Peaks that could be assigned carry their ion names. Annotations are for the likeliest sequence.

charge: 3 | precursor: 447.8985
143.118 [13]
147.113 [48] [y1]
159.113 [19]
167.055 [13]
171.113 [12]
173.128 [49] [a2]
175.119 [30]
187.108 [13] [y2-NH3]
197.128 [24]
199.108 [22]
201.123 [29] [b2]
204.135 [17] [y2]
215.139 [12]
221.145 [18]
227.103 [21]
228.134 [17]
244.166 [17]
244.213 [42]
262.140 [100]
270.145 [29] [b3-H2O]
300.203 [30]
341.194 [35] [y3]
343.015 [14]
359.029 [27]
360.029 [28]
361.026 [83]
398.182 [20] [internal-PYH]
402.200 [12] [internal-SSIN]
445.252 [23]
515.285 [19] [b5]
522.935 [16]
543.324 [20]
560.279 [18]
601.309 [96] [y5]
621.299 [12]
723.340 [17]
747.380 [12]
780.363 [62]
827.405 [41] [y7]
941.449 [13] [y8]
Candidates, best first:
1) ISSINPEPYHGK: 0.99
PTMs: none; Formula: C60H92N16O19; Error: +0.9 ppm; Explained intensity: 37%; From protein: Calpain large subunit domain III containing protein (EHI_146330, C4M9C0); Position in protein: 280-291; Taxon: Entamoeba histolytica; Order not fixed by the main ion series: I1-S2, S3-I4, P6-E7, P8-Y9
Probably co-isolated: IGYDVGNR (2+), giving b2 171.11, y1 175.12, y4 445.25, y5 560.28, y6 723.34, y7 780.36

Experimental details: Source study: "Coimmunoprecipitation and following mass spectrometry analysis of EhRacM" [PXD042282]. The sample derives from Entamoeba histolytica HM-1:IMSS. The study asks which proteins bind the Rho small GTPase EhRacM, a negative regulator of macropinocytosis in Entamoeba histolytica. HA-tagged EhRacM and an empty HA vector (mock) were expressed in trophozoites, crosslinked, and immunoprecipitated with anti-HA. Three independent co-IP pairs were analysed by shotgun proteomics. Enzyme used for proteolysis: trypsin. Run on Orbitrap Fusion Lumos.